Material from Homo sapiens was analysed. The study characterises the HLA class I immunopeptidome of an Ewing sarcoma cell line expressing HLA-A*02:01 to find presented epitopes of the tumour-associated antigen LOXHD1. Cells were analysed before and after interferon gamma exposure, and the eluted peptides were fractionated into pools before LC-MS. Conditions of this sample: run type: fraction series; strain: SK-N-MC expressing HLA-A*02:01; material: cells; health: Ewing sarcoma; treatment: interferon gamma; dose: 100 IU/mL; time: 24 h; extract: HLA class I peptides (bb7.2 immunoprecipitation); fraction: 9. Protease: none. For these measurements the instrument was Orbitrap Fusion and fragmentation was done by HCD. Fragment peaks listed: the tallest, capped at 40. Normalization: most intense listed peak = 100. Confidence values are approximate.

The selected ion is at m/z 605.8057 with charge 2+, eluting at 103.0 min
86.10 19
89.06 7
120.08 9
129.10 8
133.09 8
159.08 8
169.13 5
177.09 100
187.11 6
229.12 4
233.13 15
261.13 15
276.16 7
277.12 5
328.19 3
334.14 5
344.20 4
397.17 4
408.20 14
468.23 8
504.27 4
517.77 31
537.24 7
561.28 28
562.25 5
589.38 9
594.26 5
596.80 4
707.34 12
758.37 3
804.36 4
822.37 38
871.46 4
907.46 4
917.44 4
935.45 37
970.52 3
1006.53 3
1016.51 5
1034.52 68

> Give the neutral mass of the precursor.
M = (m/z − 1.00728) × 2 = 1209.597 Da.

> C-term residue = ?
Alanine, A.

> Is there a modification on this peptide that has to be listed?
Yes. What should be reported: oxidation on M1.

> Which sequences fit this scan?
1. M(ox)LFEGLDLVSA (prob. 99%)

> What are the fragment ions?
mz,ion
86.10,imm(L/I)
120.08,imm(F)
159.08,y2-H2O
177.09,y2
187.11,VS internal
229.12,LD internal
233.13,a2
261.13,b2
276.16,y3
277.12,FE internal
328.19,DLV internal
334.14,FEG internal
344.20,b3-CH4SO
408.20,b3
504.27,y5
537.24,b4
594.26,b5
596.80,prec-H2O^2
707.34,b6
758.37,b7-CH4SO
804.36,b7-H2O
822.37,b7
871.46,b8-CH4SO
907.46,a8
917.44,b8-H2O
935.45,b8
970.52,b9-CH4SO
1006.53,a9
1016.51,b9-H2O
1034.52,b9

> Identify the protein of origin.
Cytochrome P450 26B1 (CYP26B1, Q9NR63), residues 1 to 11.

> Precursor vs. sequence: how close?
By calculation the m/z is 605.8048, which means an error of +1.4 ppm.

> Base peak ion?
The peak at m/z 177.09 is the ion y2, which here means the last 2 residues (SA), charge 1+.

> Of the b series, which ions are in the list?
b2, b3, b4, b5, b6, b7, b8 and b9.